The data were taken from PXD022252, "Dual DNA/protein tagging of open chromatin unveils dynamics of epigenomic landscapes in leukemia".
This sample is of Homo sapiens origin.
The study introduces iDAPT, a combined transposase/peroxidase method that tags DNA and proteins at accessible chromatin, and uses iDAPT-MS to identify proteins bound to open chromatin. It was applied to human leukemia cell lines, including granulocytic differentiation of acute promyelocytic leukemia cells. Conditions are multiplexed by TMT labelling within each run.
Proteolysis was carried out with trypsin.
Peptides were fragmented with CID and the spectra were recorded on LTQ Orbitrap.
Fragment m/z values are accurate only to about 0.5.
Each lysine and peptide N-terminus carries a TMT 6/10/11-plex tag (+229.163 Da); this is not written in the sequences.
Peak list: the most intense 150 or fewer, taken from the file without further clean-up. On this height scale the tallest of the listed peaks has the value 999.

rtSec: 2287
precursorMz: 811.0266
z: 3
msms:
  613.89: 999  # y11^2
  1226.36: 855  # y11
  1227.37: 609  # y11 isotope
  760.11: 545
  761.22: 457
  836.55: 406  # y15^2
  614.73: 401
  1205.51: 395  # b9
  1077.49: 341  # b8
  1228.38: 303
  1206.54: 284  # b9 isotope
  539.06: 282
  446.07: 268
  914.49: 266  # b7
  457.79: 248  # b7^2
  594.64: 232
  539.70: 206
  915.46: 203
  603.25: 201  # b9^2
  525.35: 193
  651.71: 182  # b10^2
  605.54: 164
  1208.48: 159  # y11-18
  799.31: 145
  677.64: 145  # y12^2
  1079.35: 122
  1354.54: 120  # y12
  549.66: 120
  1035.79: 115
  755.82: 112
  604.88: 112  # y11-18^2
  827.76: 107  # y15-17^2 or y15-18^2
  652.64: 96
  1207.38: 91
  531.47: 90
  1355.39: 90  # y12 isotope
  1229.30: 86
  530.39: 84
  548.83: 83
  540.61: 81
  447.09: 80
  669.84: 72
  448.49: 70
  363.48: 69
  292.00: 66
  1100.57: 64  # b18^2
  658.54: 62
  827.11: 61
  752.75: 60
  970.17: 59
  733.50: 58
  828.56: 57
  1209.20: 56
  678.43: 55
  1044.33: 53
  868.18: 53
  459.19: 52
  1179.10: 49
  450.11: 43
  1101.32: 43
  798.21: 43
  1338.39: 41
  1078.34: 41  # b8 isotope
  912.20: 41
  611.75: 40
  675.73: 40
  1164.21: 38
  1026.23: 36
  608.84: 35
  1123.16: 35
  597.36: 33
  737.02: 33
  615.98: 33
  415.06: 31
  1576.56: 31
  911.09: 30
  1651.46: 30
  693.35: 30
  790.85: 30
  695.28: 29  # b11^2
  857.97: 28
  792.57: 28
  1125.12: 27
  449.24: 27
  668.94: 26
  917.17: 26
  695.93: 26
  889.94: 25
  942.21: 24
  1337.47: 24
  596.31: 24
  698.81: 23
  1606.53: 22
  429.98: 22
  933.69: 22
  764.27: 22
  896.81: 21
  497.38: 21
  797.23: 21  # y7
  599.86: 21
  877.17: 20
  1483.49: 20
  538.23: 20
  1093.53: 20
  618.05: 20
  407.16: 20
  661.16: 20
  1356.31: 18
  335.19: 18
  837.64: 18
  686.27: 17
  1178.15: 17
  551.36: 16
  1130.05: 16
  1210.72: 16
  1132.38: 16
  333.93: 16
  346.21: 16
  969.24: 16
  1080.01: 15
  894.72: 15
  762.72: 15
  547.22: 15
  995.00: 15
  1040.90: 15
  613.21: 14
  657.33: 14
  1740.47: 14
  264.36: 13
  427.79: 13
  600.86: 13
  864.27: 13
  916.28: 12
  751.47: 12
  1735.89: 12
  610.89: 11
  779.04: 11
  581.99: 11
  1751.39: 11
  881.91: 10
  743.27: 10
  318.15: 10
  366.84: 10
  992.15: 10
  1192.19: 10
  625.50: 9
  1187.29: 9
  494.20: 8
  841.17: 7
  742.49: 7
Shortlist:
1) SMTPNPGYQPSMNTSDMMGR (0.99)
Modifications: only the fixed ones
Elemental formula: C96[13C]4H160N27[15N]O34S4
Calculated mass: 2430.0639 Da
Error: -2.4 ppm
Source protein: AT-rich interactive domain-containing protein 1A (ARID1A, O14497)
Residues: 1204-1223
Protein's organism: Homo sapiens
Precursor neutral mass: 2430.058 Da
Termini: one end was not made by the enzyme